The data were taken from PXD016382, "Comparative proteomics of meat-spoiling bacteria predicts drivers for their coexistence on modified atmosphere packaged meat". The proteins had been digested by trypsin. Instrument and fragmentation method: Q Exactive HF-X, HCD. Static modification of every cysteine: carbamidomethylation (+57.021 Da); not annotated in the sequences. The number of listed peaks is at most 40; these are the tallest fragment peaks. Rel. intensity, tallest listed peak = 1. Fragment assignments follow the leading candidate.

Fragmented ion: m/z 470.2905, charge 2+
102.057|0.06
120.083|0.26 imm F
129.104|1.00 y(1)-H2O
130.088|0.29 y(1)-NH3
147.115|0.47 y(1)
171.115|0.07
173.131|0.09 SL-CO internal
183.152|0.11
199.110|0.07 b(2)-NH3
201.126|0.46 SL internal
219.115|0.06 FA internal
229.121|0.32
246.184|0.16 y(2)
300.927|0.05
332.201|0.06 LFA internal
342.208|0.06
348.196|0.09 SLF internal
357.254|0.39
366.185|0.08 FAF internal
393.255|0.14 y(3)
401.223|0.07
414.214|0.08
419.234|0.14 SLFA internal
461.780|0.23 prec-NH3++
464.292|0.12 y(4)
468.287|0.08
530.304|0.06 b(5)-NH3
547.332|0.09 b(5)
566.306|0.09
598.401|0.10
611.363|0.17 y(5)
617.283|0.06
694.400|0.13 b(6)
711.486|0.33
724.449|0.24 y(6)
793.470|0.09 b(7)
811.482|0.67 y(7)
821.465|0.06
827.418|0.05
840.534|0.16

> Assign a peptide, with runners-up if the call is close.
1) KSLFAFVK: fairly high, 90%

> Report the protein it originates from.
Uncharacterized protein (RAK27_10650, A0AAW9K620, Carnobacterium maltaromaticum), residues 63 to 70.

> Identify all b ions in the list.
b5, b6 and b7.

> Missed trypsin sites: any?
1 (after K1).

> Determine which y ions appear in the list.
y1, y2, y3, y4, y5, y6 and y7.